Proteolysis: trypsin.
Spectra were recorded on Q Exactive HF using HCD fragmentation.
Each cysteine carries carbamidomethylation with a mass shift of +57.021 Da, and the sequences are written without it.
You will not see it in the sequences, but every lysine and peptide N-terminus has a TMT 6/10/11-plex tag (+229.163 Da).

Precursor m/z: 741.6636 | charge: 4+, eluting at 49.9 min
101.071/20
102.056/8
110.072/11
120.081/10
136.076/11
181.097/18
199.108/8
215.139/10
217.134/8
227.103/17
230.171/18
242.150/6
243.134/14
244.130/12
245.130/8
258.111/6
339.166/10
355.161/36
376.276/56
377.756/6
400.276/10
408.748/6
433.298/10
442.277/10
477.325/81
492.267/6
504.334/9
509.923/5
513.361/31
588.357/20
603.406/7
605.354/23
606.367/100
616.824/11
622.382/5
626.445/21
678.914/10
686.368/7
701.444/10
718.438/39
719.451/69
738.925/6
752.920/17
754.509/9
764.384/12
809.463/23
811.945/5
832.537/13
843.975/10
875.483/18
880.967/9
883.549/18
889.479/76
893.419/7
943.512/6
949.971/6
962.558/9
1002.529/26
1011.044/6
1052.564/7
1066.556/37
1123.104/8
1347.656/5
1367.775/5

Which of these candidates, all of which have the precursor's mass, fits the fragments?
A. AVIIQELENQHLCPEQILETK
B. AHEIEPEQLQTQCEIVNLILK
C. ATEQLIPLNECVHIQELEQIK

(A)
Compare the matched b and y ions: 17 for A, 1 for B and 1 for C.

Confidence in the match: very strong, 99%
Explained peaks: 376.276 y1, 477.325 y2, 606.367 y3, 719.451 y4, 832.537 y5, 400.276 b2, 513.361 b3, 626.445 b4, 754.509 b5, 883.549 b6, 1367.775 b10, 752.920 b11²⁺, 809.463 b12²⁺, 889.479 b13²⁺, 1002.529 b15²⁺, 1066.556 b16²⁺, 1123.104 b17²⁺, 588.357 y3-H2O, 701.444 y4-H2O, 880.967 b13-NH3²⁺, 199.108 internal-PE-CO, 215.139 internal-EL-CO, 227.103 internal-PE, 242.150 internal-IQ, 243.134 internal-EL, 258.111 internal-QE, 355.161 internal-PEQ, 101.071 Imm-Q, 102.056 Imm-E, 110.072 Imm-H, 230.171 whole tag